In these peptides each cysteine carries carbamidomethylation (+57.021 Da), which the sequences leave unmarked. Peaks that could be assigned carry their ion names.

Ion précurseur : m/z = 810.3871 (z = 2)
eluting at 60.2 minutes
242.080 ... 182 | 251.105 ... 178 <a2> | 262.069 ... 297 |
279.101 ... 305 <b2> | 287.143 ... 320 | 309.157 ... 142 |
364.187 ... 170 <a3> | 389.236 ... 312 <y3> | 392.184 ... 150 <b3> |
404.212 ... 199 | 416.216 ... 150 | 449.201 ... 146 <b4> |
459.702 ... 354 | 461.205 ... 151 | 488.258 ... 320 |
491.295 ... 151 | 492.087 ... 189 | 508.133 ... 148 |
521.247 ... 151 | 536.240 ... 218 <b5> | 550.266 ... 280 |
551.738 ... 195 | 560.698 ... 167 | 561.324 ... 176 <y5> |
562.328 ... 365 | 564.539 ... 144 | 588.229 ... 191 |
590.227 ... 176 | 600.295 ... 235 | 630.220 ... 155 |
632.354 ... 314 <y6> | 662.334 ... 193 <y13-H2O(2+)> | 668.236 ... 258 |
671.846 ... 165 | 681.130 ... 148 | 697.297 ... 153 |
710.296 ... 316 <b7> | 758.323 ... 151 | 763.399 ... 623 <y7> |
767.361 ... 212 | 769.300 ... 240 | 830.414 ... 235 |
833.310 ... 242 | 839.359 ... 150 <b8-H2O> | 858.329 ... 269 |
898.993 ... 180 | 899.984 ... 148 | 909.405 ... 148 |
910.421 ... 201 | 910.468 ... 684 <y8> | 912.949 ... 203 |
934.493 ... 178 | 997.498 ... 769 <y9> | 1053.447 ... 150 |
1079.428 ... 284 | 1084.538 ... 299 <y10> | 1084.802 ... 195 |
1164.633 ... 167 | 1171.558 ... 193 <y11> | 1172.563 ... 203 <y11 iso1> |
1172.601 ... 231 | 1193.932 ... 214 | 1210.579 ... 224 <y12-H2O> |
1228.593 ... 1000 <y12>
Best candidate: DYLGSSSFMAATLEK (99%)
PTMs: none
Elemental formula: C71H110N16O25S
Mass error: +2.9 ppm
Backbone bonds with an ion: 10 of 14
Neutral mass: 1618.760 Da

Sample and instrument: Protein digestion was performed with trypsin. The mass spectrometer used for acquisition was Q Exactive.